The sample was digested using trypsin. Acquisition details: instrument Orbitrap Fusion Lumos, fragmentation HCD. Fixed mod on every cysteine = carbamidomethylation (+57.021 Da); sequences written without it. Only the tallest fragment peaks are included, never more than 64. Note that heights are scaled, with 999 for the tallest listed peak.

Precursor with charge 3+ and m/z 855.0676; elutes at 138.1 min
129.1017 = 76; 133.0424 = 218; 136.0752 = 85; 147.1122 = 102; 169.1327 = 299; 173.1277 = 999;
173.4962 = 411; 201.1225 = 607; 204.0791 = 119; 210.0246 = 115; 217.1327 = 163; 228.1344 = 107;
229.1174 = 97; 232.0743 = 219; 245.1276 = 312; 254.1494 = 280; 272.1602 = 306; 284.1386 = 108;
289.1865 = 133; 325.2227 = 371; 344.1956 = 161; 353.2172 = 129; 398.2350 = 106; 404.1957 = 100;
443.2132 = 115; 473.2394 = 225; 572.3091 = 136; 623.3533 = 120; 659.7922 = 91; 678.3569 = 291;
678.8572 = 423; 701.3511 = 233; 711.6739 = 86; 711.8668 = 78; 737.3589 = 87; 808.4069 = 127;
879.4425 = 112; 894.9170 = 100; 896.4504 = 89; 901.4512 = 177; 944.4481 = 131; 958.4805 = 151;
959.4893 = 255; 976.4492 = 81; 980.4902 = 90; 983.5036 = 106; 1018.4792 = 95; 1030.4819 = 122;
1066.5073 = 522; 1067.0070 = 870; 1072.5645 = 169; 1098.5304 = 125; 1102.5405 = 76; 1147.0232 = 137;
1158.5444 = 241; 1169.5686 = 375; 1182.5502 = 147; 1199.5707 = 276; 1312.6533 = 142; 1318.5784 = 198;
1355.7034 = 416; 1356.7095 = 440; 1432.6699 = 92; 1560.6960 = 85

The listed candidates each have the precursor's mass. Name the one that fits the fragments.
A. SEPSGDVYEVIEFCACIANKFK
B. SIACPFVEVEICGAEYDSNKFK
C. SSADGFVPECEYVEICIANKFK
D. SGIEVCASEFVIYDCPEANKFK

B = SIACPFVEVEICGAEYDSNKFK. In terms of matched b and y ions, the counts are 1 for A, 13 for B, 1 for C and 1 for D.

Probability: 0.99
Fragment assignments:
129.10: y1-18
133.04: imm. C(cam)
136.08: imm. Y
147.11: y1
173.13: a2
201.12: b2
254.15: b3-18
272.16: b3
344.20: int(PFV)
473.24: int(PFVE)
572.31: int(PFVEV)
623.35: y5
659.79: y11^2+
701.35: int(PFVEVE)
894.92: y15^2+
901.45: y7
944.45: y16^2+
1030.48: y8
1066.51: y18^2+
1067.01: y18^2+ isotope
1158.54: y10
1318.58: y11
1560.70: y13